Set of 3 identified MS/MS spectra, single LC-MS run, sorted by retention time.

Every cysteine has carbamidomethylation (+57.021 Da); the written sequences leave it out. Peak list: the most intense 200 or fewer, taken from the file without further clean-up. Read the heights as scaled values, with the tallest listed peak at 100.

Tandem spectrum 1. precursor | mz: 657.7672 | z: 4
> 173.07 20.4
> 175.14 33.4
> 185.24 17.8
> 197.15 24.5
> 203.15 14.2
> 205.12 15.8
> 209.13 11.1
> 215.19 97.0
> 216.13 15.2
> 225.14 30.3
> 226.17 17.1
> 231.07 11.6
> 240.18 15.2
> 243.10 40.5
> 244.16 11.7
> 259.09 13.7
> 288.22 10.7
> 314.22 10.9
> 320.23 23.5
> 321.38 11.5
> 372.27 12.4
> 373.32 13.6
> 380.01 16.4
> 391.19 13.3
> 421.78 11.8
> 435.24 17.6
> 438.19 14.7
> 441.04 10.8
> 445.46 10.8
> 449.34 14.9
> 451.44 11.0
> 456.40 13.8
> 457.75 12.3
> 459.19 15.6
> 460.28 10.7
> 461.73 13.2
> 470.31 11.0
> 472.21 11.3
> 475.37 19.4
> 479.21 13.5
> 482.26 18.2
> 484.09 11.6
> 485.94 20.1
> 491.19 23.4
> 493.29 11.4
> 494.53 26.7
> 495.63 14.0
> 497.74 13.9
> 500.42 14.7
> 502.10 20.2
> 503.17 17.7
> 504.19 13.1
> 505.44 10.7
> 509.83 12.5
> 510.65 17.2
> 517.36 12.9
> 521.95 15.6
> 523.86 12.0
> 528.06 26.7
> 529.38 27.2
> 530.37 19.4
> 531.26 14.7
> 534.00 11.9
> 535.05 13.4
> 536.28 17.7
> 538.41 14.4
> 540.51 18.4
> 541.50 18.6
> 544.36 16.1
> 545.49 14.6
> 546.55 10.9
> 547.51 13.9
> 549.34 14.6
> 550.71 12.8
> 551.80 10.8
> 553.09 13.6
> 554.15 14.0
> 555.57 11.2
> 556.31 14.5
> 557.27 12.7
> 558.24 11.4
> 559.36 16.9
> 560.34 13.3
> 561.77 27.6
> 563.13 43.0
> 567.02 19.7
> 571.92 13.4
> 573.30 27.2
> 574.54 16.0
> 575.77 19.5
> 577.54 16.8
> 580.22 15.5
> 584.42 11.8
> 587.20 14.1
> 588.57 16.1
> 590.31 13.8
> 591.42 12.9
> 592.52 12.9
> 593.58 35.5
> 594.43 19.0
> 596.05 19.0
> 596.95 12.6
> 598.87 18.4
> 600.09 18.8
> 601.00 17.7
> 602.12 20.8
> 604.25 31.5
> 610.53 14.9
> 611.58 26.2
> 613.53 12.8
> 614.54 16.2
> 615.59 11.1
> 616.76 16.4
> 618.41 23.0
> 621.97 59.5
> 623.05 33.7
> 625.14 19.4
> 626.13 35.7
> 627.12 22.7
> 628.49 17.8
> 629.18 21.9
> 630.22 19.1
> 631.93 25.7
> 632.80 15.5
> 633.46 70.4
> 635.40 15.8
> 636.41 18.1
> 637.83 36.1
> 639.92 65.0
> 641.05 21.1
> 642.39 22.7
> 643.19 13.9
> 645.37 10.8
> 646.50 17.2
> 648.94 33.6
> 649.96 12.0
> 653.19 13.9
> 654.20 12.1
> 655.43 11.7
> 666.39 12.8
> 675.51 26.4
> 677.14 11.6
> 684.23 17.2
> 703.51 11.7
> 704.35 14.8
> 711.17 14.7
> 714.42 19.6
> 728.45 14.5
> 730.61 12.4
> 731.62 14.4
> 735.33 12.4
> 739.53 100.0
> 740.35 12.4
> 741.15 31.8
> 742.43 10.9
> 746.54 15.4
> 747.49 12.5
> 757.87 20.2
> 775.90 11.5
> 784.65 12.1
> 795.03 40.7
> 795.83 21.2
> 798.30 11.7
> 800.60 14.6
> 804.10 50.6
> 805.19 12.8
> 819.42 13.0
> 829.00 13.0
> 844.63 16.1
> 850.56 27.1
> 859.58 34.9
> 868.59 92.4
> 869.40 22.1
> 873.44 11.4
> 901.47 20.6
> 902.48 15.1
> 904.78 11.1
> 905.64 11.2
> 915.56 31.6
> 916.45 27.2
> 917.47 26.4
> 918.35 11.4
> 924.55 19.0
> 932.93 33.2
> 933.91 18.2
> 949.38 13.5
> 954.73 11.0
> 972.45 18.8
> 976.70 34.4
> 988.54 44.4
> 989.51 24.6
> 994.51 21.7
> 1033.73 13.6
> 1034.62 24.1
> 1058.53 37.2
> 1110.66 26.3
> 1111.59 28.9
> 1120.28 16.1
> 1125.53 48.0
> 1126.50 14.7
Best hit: ELFGDDSEEEGASHHSGSDNHSER
Estimated confidence: confident, 99%
Assigned peaks: y1 = 175.14, a2 = 215.19, b2-18 = 225.14, b2 = 243.10, y3 = 391.19, y5 = 642.39, y14^2 = 739.53, y15^2 = 804.10, y16^2 = 868.59, y8 = 901.47, y8+i = 902.48, y17^2 = 932.93, y18^2 = 976.70, y9 = 988.54, y9+i = 989.51, y10 = 1125.53, y10+i = 1126.50

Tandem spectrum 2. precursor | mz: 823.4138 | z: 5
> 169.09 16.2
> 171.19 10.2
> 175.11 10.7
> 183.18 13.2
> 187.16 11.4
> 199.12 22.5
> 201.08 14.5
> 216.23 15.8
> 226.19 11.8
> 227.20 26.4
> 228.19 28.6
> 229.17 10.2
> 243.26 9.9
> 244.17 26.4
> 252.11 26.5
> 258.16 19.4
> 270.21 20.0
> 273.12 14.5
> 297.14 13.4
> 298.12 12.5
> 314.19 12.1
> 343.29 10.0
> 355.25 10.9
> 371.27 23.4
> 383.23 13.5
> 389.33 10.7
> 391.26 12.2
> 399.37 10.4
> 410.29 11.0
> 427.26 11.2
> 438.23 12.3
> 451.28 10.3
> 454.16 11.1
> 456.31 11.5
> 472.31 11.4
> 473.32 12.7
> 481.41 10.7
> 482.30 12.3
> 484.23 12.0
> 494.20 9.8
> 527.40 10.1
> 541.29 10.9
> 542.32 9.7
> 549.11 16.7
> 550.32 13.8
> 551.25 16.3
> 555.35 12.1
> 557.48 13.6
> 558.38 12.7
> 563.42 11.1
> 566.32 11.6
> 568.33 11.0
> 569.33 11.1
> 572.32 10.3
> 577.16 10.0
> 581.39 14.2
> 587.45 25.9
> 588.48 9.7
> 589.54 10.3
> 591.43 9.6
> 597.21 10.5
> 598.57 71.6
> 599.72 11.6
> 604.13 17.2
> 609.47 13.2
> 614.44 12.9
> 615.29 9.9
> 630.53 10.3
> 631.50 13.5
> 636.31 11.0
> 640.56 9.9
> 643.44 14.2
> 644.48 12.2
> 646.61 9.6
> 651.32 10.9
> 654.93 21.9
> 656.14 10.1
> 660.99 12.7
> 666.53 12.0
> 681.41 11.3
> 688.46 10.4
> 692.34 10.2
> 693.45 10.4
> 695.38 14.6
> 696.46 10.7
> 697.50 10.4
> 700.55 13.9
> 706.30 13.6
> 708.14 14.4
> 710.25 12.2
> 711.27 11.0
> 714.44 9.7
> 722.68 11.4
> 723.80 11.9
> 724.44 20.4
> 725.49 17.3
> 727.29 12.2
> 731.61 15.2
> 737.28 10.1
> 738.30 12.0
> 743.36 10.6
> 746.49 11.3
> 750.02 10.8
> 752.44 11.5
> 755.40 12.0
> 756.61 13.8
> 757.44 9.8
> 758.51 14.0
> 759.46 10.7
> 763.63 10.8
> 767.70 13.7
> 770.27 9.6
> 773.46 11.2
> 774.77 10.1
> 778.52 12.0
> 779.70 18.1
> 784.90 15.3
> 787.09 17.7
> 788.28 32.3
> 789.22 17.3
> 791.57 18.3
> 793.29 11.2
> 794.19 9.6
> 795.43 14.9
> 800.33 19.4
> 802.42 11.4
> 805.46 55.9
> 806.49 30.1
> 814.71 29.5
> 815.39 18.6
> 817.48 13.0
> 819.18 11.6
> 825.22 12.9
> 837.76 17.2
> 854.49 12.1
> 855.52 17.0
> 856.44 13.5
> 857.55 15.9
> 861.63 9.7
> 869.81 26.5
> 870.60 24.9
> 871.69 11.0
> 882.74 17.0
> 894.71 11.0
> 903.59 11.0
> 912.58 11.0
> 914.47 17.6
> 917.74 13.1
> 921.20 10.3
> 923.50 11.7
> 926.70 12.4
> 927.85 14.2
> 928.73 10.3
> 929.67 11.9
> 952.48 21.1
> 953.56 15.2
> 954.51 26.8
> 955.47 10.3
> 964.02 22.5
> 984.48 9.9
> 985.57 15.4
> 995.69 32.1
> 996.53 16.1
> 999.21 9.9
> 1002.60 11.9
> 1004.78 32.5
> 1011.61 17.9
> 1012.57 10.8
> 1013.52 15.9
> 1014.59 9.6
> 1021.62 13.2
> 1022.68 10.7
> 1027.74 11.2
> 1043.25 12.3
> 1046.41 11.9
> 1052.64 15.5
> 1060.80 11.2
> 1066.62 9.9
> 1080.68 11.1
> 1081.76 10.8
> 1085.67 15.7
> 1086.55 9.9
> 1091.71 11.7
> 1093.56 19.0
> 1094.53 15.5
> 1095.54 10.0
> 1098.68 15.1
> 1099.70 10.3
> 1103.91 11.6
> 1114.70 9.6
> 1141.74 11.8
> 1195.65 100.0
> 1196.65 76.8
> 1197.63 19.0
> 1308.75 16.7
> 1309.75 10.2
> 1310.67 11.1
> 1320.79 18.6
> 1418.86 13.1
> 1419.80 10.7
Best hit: SSDHKVMEVTFQGEYPATLVSQGAEIIPSGTEHPVFPK
Estimated confidence: confident, 99%
Assigned peaks: b2 = 175.11, y2-18 = 226.19, y2 = 244.17, y3 = 391.26, b4 or y7^2 = 427.26, b5 = 555.35, y5 = 587.45, y5+i = 588.48, y11^2 = 598.57, b6-18 = 636.31, y6 = 724.44, b14^2 = 788.28, b8 = 914.47, y8 = 954.51, y8+i = 955.47, b18^2 = 1004.78, y9 = 1011.61, y9+i = 1012.57, b9 = 1013.52, b9+i = 1014.59, y10 = 1098.68, y10+i = 1099.70, y11 = 1195.65, y11+i = 1196.65, y12 = 1308.75, y12+i = 1309.75

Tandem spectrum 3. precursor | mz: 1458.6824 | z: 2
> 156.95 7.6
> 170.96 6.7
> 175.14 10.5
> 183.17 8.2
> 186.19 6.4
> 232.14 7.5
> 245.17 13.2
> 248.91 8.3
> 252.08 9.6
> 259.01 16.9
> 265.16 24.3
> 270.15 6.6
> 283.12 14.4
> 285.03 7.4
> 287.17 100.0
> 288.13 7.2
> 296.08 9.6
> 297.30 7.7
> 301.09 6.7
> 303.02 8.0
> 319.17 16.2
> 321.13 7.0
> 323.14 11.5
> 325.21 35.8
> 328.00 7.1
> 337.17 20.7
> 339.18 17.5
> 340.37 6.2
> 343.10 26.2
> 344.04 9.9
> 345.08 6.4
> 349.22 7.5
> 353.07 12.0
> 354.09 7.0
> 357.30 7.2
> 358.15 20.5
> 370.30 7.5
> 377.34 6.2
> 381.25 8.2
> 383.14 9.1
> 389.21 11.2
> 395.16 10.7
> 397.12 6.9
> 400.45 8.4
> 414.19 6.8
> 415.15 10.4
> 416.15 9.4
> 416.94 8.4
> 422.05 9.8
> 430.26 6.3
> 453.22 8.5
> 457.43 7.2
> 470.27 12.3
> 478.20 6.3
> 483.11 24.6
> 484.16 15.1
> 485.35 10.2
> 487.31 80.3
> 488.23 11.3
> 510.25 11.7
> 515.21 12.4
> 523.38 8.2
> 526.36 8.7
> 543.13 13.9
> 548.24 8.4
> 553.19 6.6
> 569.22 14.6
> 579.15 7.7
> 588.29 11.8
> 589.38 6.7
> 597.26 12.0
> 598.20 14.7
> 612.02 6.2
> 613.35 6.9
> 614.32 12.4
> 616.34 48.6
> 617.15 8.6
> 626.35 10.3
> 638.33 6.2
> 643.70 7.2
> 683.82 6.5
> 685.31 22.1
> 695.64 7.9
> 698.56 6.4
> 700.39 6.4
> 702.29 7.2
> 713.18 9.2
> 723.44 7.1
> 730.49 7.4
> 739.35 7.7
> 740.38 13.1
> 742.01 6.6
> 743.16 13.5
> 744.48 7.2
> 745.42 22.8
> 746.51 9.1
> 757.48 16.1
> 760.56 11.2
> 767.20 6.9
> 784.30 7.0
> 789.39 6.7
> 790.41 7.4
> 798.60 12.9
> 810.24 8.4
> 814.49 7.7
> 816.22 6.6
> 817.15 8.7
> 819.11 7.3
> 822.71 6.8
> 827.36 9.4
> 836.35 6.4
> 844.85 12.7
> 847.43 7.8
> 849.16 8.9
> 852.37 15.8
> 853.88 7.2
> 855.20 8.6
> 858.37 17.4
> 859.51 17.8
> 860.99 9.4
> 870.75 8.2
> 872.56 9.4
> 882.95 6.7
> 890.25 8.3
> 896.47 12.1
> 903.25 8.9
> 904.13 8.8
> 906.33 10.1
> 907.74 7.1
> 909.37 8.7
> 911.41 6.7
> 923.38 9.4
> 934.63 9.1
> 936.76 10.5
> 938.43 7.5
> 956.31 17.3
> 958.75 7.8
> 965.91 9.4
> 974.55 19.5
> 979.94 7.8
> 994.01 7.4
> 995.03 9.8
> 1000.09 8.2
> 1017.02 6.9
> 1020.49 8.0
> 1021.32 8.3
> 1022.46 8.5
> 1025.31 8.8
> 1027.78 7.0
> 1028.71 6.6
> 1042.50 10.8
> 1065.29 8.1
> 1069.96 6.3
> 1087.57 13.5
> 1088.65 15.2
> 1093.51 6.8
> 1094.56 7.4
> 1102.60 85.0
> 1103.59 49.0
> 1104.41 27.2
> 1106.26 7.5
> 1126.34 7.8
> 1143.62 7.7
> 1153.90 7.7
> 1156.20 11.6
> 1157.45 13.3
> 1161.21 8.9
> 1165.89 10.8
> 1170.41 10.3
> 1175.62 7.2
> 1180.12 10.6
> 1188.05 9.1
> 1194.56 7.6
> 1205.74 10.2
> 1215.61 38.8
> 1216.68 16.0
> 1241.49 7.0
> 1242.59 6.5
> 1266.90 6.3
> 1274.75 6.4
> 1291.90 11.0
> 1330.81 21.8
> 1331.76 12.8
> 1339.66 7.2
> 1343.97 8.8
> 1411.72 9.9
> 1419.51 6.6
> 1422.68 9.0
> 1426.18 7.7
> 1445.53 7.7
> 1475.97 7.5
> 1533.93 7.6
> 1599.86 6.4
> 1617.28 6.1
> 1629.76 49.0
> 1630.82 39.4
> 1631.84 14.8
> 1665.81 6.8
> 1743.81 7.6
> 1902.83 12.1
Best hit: GLEDLDGGLGSCLPSDDLPFLEEPASGR
Estimated confidence: confident, 99%
Assigned peaks: y1 = 175.14, y2 = 232.14, y3 = 319.17, b4-18 = 397.12, b4 = 415.15, y5-17 = 470.27, y5 = 487.31, y5+i = 488.23, b5-18 = 510.25, y6 = 616.34, y6+i = 617.15, b7 = 700.39, b8-18 = 739.35, y7 = 745.42, y7+i = 746.51, b8 = 757.48, b9-18 = 852.37, y8 = 858.37, b10-18 = 909.37, y10 = 1102.60, y10+i = 1103.59, y11 = 1215.61, y11+i = 1216.68, y12 = 1330.81, y12+i = 1331.76, y15 = 1629.76, y15+i = 1630.82, y17 = 1902.83

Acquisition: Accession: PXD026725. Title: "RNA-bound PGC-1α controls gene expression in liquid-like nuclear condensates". The sample was obtained from Mus musculus. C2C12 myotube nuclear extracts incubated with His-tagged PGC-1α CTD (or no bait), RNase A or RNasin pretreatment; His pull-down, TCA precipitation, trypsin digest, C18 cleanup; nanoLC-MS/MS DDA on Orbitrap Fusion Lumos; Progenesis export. Enzyme: trypsin. Fragment tolerance: 0.5 m/z.